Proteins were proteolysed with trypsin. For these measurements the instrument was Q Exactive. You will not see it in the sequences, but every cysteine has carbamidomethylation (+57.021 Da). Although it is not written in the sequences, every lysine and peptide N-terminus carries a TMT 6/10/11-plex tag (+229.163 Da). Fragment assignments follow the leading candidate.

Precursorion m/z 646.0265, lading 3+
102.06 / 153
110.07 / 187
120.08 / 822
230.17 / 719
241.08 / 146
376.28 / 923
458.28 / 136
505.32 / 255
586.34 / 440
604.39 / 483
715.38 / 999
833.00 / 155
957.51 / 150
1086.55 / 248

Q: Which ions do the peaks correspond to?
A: 376.28 y(1), 505.32 y(2), 604.39 y(3), 458.28 b(2), 586.34 b(3), 715.38 b(4), 957.51 b(6), 1086.55 b(7), 102.06 immonium E, 120.08 immonium F, 230.17 whole tag

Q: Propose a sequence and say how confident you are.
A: EVQEIEEFVVEK
P(correct): 99%

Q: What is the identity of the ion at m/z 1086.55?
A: m/z 1086.55 is assigned as b(7), that is, the first 7 residues (EVQEIEE), charge 1+.

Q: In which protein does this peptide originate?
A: Chromobox homolog 3a (HP1 gamma homolog, Drosophila) (cbx3a, F1QNF2), residues 15 to 26.

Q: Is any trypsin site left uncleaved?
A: None present.